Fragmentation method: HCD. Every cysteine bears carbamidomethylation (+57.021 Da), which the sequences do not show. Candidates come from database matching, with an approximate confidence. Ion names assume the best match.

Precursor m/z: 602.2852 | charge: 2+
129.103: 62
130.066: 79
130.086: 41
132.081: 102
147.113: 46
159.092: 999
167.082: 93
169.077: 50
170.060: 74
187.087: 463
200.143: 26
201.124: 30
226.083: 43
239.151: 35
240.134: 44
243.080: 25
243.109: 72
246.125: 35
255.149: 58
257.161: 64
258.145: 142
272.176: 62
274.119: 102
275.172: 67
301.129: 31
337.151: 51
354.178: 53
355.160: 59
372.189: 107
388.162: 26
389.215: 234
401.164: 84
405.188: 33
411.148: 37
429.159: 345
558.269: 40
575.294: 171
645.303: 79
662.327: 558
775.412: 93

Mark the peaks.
{"129.10": "y1-H2O", "130.09": "y1-NH3", "147.11": "y1", "159.09": "immonium W", "201.12": "LS internal", "243.08": "b2", "243.11": "NQ internal", "246.13": "SW-CO internal", "257.16": "y2-H2O", "258.15": "y2-NH3", "274.12": "SW internal", "275.17": "y2", "301.13": "WN internal", "372.19": "y3-NH3", "388.16": "SWN internal", "389.22": "y3", "401.16": "a3", "411.15": "b3-H2O", "429.16": "b3", "558.27": "y4-NH3", "575.29": "y4", "645.30": "y5-NH3", "662.33": "y5", "775.41": "y6"}

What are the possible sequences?
  (-17.03)-QMWLSWNQK (99%)

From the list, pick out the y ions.
y1, y2, y3, y4, y5 and y6.